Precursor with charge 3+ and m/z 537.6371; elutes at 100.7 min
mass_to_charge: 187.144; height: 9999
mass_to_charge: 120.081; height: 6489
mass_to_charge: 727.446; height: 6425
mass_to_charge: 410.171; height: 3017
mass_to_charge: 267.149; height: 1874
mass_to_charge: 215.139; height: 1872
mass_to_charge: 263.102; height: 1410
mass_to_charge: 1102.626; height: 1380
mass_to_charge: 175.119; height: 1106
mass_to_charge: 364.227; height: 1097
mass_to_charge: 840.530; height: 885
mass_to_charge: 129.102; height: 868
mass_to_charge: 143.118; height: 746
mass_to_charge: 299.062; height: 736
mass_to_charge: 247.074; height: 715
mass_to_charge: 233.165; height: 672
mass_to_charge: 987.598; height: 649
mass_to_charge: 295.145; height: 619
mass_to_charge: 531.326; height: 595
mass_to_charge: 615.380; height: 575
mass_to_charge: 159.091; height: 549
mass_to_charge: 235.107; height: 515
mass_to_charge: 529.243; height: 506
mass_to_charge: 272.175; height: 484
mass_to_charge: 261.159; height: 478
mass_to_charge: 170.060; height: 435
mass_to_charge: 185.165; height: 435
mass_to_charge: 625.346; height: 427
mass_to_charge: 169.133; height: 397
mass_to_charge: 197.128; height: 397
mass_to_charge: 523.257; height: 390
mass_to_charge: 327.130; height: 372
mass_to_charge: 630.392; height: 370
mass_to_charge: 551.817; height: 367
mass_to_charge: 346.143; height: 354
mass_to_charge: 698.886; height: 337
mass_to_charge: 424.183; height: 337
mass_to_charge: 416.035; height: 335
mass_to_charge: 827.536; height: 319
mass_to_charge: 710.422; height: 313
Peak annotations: y1 at 175.119, y4 at 531.326, y5 at 630.392, y6 at 727.446, y6^2 at 364.227, y7 at 840.530, y8 at 987.598, y9 at 1102.626, y9^2 at 551.817, y10^2 at 625.346, y11^2 at 698.886, b2 at 215.139, y6-NH3 at 710.422, b2-H2O at 197.128, a2 at 187.144, internal-LF-CO at 233.165, internal-FD-CO at 235.107, internal-LF at 261.159, internal-FD at 263.102, internal-FF-CO at 267.149, internal-FF at 295.145, internal-FFD at 410.171, internal-LFFD at 523.257, imm. F at 120.081
Top candidate: TLFFDFLPVKVER [99%]
Matched intensity: 84% | Species: Myxococcus xanthus | Measured neutral mass: 1609.889 Da | Stretches of unproven order: T1-L2, K10-E12

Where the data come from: The biological source of the sample is Myxococcus xanthus DK 1622. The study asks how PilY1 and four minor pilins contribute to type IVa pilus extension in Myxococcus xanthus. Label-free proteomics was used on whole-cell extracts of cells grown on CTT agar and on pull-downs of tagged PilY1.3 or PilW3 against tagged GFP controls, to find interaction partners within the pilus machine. Recorded for this sample: strain: DK1622 derivative. enzyme=trypsin. Acquired on Q Exactive.